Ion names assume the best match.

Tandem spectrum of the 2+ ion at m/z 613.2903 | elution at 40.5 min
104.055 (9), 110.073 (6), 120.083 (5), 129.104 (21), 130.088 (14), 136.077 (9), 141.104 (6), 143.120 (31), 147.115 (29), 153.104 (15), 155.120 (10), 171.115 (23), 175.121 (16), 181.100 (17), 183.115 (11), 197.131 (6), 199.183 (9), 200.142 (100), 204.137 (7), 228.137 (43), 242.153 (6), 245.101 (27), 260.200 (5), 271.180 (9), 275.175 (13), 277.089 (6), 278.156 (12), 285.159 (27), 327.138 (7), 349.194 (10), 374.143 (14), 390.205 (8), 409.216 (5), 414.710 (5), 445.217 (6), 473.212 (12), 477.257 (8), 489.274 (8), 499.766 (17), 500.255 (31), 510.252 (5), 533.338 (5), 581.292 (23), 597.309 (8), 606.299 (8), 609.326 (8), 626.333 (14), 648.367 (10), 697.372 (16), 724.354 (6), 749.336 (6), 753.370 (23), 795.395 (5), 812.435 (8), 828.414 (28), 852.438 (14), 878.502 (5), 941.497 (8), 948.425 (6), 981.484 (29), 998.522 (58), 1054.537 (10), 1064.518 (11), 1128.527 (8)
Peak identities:
147.115: y1
278.156: y2
349.194: y3
477.257: y4
606.299: y5
753.370: y6
852.438: y7
981.484: y8
1128.527: y9
245.101: b2
374.143: b3
473.212: b4
948.425: b8
129.104: y1-H2O
130.088: y1-NH3
1064.518: y9-CH4SO
181.100: b2-CH4SO
409.216: b4-CH4SO
445.217: a4
581.292: prec-CH4SO^2+
104.055: imm(M)
120.083: imm(F)
Proposed peptide: PM(ox)EVFEQAMK 0.98
Calculated monoisotopic mass: 1224.5519 Da; Error: +11.5 ppm; Intensity explained: 33%; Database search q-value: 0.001

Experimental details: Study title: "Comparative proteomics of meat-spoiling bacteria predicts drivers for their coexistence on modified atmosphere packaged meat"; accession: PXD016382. Recorded for this sample: material: bacterial cells; medium: meat simulation medium; time: exponential growth phase. Proteolytic enzyme: trypsin. Instrument used: Q Exactive HF-X. Fragmentation used: HCD.